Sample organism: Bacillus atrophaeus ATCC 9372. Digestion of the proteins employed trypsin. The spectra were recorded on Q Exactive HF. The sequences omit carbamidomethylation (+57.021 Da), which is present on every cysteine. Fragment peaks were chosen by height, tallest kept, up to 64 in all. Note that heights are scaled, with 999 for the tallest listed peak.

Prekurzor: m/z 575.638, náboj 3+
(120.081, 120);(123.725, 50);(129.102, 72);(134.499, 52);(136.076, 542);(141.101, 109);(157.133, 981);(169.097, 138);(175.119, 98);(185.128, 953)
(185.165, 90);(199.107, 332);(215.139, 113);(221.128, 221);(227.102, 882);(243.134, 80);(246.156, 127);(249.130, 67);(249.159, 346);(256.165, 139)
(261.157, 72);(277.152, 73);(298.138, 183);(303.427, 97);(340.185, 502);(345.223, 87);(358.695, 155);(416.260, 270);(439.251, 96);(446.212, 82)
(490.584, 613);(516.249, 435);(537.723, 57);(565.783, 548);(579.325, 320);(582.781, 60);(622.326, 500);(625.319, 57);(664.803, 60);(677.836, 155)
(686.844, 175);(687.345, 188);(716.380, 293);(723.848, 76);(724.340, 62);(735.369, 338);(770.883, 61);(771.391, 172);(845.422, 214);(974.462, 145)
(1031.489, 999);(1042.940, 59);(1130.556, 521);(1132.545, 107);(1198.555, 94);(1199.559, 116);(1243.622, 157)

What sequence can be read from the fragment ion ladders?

The precursor ion (m/z 575.638, charge 3+) has a neutral mass of 1723.892 Da.

Take water plus a proton (19.018) as the start and read the y series from the C-terminus:
y1 175.119: +156.101 = R
y2 246.156: +71.037 = A
y3 345.223: +99.067 = V
y4 416.260: +71.037 = A
y5 579.325: +163.065 = Y
y6 716.380: +137.055 = H
y7 845.422: +129.042 = E
y8 974.462: +129.040 = E
y9 1031.489: +57.027 = G
y10 1130.556: +99.067 = V
From: last y ion; to: whole peptide (MH+); difference: 594.34 = a gap, left open

For the b series, read from the N-terminus and start from a proton (1.007):
b2 185.128: +184.121 = maybe A + L/I; order not shown
b3 256.165: +71.037 = A

From b 256.165, y 1130.556 and the neutral mass: 339.19 = a gap, left open

From these steps alone: [184.121 Da]A[339.19 Da]VGEEHYAVAR.

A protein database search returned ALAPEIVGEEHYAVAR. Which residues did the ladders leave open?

184.121 = AL (calculated 184.121)
339.19 = PEI (calculated 339.179)
Peptide mass: 1723.889 Da (calculated).

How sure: 99%
Assignments:
1031.489 → y9
157.133 → a2
185.128 → b2
227.102 → internal PE
490.584 → y13^3
565.783 → y10^2
136.076 → Y immonium
1130.556 → y10
340.185 → internal PEI
622.326 → y11^2
516.249 → y9^2
735.369 → y13^2
199.107 → internal PE-CO
579.325 → y5
716.380 → y6
416.260 → y4
845.422 → y7
687.345 → y12^2 13C
298.138 → internal APE
686.844 → y12^2
358.695 → y6^2
677.836 → y12-H2O^2
974.462 → y8
256.165 → b3
169.097 → internal AP
246.156 → y2
215.139 → internal EI-CO
141.101 → internal AP-CO
175.119 → y1
439.251 → internal PEIV
345.223 → y3
243.134 → internal EI
770.883 → y14^2
625.319 → internal PEIVGE